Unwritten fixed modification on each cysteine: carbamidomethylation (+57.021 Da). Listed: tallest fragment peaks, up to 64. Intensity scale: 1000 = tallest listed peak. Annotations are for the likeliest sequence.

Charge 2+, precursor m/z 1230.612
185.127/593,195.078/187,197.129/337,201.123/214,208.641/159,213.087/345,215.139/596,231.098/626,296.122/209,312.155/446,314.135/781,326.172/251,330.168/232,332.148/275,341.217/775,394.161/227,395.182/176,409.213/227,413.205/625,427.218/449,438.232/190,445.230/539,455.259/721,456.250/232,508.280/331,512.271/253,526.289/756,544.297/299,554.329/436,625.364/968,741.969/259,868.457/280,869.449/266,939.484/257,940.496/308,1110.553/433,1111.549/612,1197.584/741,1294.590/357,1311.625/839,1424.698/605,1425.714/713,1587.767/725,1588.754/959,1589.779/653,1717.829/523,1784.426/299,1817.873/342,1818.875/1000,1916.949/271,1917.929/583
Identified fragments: 185.127 -> y1; 341.217 -> y3; 455.259 -> y4; 554.329 -> y5; 625.364 -> y6; 868.457 -> y8; 939.484 -> y9; 1110.553 -> y11; 1197.584 -> y12; 1311.625 -> y13; 1424.698 -> y14; 1587.767 -> y15; 1817.873 -> y17; 1916.949 -> y18; 215.139 -> b2; 445.230 -> b4; 544.297 -> b5; 438.232 -> y4-NH3; 1294.590 -> y13-NH3; 197.129 -> b2-H2O; 326.172 -> b3-H2O; 427.218 -> b4-H2O; 526.289 -> b5-H2O; 201.123 -> internal TV; 213.087 -> internal TE-H2O; 231.098 -> internal TE; 312.155 -> internal ETV-H2O; 314.135 -> internal TET-H2O; 330.168 -> internal ETV; 332.148 -> internal TET; 394.161 -> internal TEY
Proposed sequence: LTETVVTEYLNSGNANEAVNGVR[Label:13C(6)15N(4)] (secure, 99%)
PTMs: a heavy SILAC label on R23
Source protein: Eukaryotic translation initiation factor 4 gamma 2 (EIF4G2, P78344)
Residues: 547-569
Taxon: Homo sapiens

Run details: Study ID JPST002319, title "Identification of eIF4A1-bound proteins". organism=Homo sapiens. Recorded for this sample: strain: HEK293; material: cells; extract: streptavidin pulldown; silac mix: light naive cells vs heavy SBP-tagged eIF4A1-expressing cells. Proteins were cut into peptides with trypsin. Mass spectrometer used: Q Exactive.